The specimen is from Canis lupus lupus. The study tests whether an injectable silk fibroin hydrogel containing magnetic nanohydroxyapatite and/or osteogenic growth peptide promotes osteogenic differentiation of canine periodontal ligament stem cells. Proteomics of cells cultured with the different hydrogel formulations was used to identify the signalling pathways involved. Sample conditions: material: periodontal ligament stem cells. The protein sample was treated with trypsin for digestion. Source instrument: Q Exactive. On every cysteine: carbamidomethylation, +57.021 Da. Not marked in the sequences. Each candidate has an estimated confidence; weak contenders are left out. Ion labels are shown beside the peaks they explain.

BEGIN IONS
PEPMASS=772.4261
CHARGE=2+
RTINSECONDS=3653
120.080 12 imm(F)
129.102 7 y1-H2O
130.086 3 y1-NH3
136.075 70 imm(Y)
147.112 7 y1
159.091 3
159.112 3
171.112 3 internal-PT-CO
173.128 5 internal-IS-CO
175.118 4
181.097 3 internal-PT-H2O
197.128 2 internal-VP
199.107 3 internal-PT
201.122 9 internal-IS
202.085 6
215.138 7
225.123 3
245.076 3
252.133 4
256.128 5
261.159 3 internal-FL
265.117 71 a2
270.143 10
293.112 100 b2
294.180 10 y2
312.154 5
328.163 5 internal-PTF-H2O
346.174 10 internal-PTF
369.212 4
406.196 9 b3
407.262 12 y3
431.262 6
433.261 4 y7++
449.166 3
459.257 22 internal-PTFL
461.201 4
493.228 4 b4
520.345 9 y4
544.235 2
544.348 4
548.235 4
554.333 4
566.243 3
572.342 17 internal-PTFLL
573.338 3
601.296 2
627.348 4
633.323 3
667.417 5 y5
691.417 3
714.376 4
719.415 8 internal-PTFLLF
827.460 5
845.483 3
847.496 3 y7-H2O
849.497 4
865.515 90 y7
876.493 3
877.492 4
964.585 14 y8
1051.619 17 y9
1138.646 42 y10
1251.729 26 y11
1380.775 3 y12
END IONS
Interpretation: YEISSVPTFLLFK (high)
Monoisotopic mass: 1542.8334 Da
Explained intensity: 83%
Cleavages seen: 11 of 12
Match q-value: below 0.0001
Protein: Glutaredoxin 3 (GLRX3, A0A8I3SBI2)
Neutral mass: 1542.838 Da